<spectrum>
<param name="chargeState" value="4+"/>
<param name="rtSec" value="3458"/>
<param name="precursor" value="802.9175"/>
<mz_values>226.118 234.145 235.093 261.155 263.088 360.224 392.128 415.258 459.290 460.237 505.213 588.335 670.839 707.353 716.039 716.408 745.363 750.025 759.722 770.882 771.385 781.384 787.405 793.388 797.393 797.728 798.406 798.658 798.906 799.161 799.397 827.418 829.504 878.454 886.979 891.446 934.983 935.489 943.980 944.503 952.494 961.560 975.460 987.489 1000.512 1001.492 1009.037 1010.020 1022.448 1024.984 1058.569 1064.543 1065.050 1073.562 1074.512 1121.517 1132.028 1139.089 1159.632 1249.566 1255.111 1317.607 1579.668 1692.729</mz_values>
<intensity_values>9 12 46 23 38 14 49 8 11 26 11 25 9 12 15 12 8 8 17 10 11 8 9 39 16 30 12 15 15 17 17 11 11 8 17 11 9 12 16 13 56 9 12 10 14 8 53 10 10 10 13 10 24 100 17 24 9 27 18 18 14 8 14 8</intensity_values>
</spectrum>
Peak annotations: 234.145 y2+ +SK | 460.237 y4+ +PE | 588.335 y5+ +K | 961.560 y8+ +FLI | 934.983 y16++ | 670.839 b11++ | 770.882 b13++ +AE | 827.418 b14++ +I | 891.446 b15++ +Q | 750.025 b19+++ | 1073.562 y9-NH3+ | 226.118 b2-H2O+ | 798.406 p-H2O++++ | 798.658 p-NH3++++ | 771.385 b13++ 13C | 798.906 p-NH3++++ 13C | 799.161 p-NH3++++ 13C2 | 935.489 y16++ 13C
Likeliest peptide: KDRKP[Oxidation]LQEDDVAEIQHAEEFLIKPESK, unlikely, 30%

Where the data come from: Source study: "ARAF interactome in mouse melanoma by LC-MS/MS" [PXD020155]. The origin of the sample is Mus musculus. Sample details: strain: NRAS-mutated mouse melanoma cells; material: cultured melanoma cells; medium: HAM F-12 with 10% fetal bovine serum; extract: anti-ARAF immunoprecipitation, on-bead tryptic digest. The digest was prepared with trypsin. Fragmentation was carried out by HCD, with Q Exactive HF-X as the instrument.